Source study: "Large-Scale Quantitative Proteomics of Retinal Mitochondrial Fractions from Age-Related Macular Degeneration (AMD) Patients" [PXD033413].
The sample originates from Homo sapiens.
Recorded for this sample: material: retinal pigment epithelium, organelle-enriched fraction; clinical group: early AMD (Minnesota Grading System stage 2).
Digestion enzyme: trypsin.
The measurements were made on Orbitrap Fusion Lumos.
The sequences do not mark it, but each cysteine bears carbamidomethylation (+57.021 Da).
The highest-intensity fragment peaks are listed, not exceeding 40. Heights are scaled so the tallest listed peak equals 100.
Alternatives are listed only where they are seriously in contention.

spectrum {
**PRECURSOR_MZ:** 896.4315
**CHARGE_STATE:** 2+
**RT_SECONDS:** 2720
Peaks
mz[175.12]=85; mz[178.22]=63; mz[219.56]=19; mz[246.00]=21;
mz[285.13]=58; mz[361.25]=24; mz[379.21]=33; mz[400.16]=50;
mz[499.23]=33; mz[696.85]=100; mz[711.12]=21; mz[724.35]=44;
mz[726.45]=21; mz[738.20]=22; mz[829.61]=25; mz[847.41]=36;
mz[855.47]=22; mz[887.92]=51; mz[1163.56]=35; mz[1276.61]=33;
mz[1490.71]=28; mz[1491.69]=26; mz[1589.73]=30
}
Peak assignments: 175.12 -> y1 | 724.35 -> y6 | 696.85 -> y12(2+) | 285.13 -> b2 | 400.16 -> b3 | 499.23 -> b4 | 1276.61 -> y11-17 | 1490.71 -> y13-17 | 887.92 -> precursor-17(2+)
Sequence: FHDVLGNERPSAYMR, probability 90%
Modified residues: none
Monoisotopic mass: 1790.8522 Da
Matched intensity: 55%
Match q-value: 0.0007
Measured neutral mass: 1790.848 Da